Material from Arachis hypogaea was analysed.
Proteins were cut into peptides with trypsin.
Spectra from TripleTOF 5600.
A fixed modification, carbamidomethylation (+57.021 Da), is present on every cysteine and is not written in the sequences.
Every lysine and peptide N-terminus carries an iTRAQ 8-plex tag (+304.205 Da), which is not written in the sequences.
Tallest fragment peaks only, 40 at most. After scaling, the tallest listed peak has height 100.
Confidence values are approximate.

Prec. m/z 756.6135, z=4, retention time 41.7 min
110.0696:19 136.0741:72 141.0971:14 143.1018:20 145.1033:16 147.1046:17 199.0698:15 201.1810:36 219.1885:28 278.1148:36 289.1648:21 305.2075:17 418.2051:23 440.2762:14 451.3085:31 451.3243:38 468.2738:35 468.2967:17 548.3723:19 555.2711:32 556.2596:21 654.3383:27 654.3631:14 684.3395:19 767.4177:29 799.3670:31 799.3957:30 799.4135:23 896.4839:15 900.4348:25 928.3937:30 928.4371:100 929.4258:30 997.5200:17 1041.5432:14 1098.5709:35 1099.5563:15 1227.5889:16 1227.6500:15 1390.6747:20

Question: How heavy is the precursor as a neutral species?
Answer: From (m/z − 1.00728) × 4 we get 3022.425 Da.

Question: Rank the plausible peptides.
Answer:
#1 YSEDEIESVYNYETTELVHENR [95%]

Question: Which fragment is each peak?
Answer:
110.0696 → imm H
136.0741 → imm Y
278.1148 → YN internal
289.1648 → y2
418.2051 → y3
440.2762 → a1
468.2738 → b1
555.2711 → y4
654.3383 → y5
684.3395 → b3
767.4177 → y6
799.3670 → b4
896.4839 → y7
900.4348 → a5
928.4371 → b5
997.5200 → y8
1098.5709 → y9
1227.5889 → y10
1390.6747 → y11